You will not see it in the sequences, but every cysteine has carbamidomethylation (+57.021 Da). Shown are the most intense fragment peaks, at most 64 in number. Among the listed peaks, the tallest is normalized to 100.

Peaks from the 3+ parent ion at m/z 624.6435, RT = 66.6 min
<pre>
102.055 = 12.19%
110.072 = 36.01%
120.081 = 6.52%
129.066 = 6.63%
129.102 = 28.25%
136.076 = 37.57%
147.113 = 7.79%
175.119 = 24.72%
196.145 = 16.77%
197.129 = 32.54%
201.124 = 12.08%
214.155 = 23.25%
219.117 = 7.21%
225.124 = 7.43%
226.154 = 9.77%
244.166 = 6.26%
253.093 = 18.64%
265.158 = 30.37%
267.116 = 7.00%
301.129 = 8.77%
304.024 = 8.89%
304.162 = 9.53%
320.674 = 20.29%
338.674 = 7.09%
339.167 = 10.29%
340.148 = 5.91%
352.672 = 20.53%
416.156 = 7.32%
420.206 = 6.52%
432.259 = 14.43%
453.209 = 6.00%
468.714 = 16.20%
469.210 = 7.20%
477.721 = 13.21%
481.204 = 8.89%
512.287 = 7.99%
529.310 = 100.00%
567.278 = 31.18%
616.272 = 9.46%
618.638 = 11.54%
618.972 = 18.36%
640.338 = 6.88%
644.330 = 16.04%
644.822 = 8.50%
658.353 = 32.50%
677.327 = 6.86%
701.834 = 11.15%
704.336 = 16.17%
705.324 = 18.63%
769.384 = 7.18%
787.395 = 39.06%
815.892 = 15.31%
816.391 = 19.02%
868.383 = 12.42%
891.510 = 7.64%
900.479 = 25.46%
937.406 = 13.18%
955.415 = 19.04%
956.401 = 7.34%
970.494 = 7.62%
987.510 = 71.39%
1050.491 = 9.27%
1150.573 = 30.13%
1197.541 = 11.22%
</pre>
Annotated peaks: 175.12 [y1+], 304.16 [y2+], 432.26 [y3+], 529.31 [y4+], 265.16 [y4++], 658.35 [y5+], 787.40 [y6+], 900.48 [y7+], 987.51 [y8+], 1150.57 [y9+], 701.83 [y11++], 815.89 [y13++], 512.29 [y4-NH3+], 640.34 [y5-H2O+], 320.67 [y5-H2O++], 769.38 [y6-H2O+], 970.49 [y8-NH3+], 225.12 [b2-NH3+], 339.17 [b3-H2O+], 340.15 [b3-NH3+], 567.28 [b5-H2O+], 704.34 [b6-H2O+], 705.32 [b6-NH3+], 352.67 [b6-H2O++], 868.38 [b7-NH3+], 955.42 [b8-NH3+], 477.72 [b8-H2O++], 1197.54 [b10-NH3+], 214.16 [a2+], 618.64 [prec-H2O+++], 618.97 [prec-NH3+++], 201.12 [int SL], 226.15 [int PK], 253.09 [int DH], 301.13 [int HY], 416.16 [int DHY], 481.20 [int DIDH], 102.06 [imm E], 110.07 [imm H], 136.08 [imm Y], 816.39 [y13++ isotope]
Putative peptide: QLDIDHYSLEEPKER
Estimated probability: 0.99
Theoretical neutral mass: 1870.9061 Da
Precursor mass error: +1.4 ppm
Bond coverage: 11 of 14
Source protein: Lon protease (lon, A0AAI8ML68)
Position in protein: 318-332
Protein's organism: Helicobacter cinaedi
Measured neutral mass: 1870.909 Da

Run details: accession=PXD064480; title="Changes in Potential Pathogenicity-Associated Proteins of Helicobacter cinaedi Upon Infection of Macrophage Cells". The biological source of the sample is Helicobacter cinaedi CCUG 18818 = ATCC BAA-847. The sample: strain: ATCC BAA-847. Enzyme: trypsin. MS instrument: Q Exactive HF.